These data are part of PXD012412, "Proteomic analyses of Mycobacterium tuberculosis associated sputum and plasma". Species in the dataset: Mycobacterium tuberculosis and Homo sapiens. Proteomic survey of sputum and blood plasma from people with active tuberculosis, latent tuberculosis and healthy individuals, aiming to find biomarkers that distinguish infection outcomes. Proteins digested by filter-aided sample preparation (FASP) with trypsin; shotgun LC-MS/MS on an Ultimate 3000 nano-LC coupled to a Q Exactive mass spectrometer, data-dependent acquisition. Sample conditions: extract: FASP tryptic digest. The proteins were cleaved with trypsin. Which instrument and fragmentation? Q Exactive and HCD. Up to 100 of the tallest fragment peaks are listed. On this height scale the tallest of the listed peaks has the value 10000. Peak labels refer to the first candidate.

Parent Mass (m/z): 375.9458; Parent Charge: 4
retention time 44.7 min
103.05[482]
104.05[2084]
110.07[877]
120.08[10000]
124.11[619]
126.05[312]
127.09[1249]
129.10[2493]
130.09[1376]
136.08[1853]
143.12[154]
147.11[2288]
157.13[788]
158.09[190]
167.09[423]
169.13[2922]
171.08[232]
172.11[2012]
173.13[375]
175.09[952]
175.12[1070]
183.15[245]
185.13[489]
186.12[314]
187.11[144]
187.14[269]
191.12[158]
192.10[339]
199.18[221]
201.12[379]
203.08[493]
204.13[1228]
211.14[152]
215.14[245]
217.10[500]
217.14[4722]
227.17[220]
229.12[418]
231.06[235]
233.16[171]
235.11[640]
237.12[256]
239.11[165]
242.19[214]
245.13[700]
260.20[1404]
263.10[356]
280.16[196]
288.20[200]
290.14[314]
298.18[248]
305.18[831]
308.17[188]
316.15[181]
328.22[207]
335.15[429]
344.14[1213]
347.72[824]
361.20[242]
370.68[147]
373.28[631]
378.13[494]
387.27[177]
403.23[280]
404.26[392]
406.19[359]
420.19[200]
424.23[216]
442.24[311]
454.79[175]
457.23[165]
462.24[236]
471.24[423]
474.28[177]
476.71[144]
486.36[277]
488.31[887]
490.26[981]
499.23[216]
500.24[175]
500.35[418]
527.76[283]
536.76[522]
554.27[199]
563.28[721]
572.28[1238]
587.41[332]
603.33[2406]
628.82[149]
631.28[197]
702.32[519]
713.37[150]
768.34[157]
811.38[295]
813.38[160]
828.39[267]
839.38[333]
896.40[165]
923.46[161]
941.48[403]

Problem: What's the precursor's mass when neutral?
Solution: 1499.754 Da, calculated as (m/z − 1.00728) × 4.

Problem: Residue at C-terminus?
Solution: K, lysine.

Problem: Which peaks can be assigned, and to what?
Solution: 147.11: y1+ +K, 204.13: y2+ +G, 305.18: y3+ +T, 442.24: y4+ +H, 713.37: y6+ +RD, 828.39: y7+ +D, 941.48: y8+ +L, 471.24: y8++, 536.76: y9++ +M, 572.28: y10++ +A, 628.82: y11++ +I, 245.13: b2+ +IM, 129.10: y1-H2O+, 130.09: y1-NH3+, 186.12: y2-H2O+, 187.11: y2-NH3+, 424.23: y4-H2O+, 923.46: y8-H2O+, 462.24: y8-H2O++, 527.76: y9-H2O++, 563.28: y10-H2O++, 217.14: a2+, 500.24: internal LDRD, 104.05: M immonium, 110.07: H immonium

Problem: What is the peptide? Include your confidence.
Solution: IMIAMLDRDHTGK
Confidence: 0.99

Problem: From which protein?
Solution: Grancalcin (GCA, P28676, Homo sapiens), residues 96 to 108.

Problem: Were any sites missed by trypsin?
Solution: The missed-cleavage count is 1, with no cut after R8.

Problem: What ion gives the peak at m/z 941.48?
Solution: The ion y8+ accounts for m/z 941.48: the last 8 residues (LDRDHTGK), charge 1+.